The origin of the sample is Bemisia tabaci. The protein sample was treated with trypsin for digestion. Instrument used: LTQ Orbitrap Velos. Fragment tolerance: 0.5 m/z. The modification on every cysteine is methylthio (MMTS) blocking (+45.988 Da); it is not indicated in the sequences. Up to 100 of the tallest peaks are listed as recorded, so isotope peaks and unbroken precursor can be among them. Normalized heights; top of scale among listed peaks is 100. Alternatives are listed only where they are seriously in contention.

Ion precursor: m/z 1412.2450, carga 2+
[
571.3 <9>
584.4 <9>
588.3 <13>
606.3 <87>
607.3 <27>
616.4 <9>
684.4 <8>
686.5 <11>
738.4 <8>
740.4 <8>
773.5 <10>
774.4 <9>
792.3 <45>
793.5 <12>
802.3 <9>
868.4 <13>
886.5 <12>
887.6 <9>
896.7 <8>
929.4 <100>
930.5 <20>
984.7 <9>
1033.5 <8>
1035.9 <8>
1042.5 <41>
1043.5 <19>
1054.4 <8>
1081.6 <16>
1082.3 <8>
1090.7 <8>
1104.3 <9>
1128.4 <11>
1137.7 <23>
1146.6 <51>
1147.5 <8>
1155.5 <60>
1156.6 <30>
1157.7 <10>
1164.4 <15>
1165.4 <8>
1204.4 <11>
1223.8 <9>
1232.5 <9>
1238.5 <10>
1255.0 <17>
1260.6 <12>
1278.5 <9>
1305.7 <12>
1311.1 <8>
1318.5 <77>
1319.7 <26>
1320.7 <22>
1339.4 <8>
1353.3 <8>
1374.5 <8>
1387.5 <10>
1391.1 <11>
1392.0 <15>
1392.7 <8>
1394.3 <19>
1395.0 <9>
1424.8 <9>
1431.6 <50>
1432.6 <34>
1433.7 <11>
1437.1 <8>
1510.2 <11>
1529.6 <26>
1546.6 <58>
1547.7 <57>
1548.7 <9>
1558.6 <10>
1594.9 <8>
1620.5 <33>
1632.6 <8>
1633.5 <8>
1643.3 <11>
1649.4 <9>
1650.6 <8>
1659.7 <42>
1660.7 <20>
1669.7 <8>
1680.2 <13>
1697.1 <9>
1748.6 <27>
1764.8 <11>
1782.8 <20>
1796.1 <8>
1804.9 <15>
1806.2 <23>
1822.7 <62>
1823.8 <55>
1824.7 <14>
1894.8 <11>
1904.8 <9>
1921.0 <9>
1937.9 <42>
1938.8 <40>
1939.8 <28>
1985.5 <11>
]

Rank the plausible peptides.
- TTLTDLQLDYLDLYLIHWPQAYK (strong, 90%)

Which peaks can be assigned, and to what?
y5 606.3 | y5 isotope 607.3 | y6 792.3 | y6 isotope 793.5 | b8-H2O 868.4 | b8 886.5 | b8 isotope 887.6 | y7 929.4 | y7 isotope 930.5 | y8 1042.5 | y8 isotope 1043.5 | y18 2+ 1146.6 | y9 1155.5 | y9 isotope 1156.6 | b10 1164.4 | b10 isotope 1165.4 | b11-NH3 1260.6 | y21 2+ 1311.1 | y10 1318.5 | y10 isotope 1319.7 | b12-H2O 1374.5 | b12 1392.7 | y11 1431.6 | y11 isotope 1432.6 | y12 1546.6 | y12 isotope 1547.7 | y13 1659.7 | y13 isotope 1660.7 | b15-NH3 1764.8 | y14-H2O 1804.9 | y14 1822.7 | y14 isotope 1823.8 | b16 1894.8 | y15 1937.9 | y15 isotope 1938.8

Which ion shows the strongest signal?
The ion at m/z 929.4 is y7, corresponding to the last 7 residues (HWPQAYK), charge 1+.

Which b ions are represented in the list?
b8, b10, b12 and b16.

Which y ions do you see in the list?
y5, y6, y7, y8, y9, y10, y11, y12, y13, y14, y15, y18 and y21.

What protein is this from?
NADP-dependent oxidoreductase domain-containing protein (BEMITA_LOCUS12668, A0A9P0F6R5), residues 98 to 120.